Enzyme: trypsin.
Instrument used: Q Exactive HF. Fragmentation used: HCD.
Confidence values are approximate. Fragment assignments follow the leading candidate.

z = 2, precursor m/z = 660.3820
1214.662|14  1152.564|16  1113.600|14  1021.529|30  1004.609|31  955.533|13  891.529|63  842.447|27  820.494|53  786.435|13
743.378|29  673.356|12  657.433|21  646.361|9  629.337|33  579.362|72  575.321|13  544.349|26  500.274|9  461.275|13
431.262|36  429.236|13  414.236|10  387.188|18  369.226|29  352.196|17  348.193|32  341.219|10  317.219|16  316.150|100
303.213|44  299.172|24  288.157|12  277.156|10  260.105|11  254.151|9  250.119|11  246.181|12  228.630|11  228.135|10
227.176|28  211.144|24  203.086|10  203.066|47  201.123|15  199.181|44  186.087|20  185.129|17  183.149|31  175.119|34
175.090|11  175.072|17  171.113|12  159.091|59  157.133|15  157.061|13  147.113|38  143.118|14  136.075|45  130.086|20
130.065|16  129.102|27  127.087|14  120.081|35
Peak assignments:
y1+ +K: 147.113
y2+ +V: 246.181
y3+ +A: 317.219
y4+ +N: 431.262
y5+ +L: 544.349
y6+ +L: 657.433
y7+ +Y: 820.494
y8+ +A: 891.529
y9+ +L: 1004.609
b2+ +SD: 203.066
b3+ +I: 316.150
b4+ +L: 429.236
b5+ +A: 500.274
y1-H2O+: 129.102
y1-NH3+: 130.086
y4-NH3+: 414.236
a2+: 175.072
a3+: 288.157
int LNA: 299.172
int LLN: 341.219
int LAY: 348.193
int ILAY: 461.275
imm(Y): 136.075
Possible identities:
* SDILAYLLNAVK [high, 99%]
Explained intensity: 43% | Stretches of unproven order: S1-D2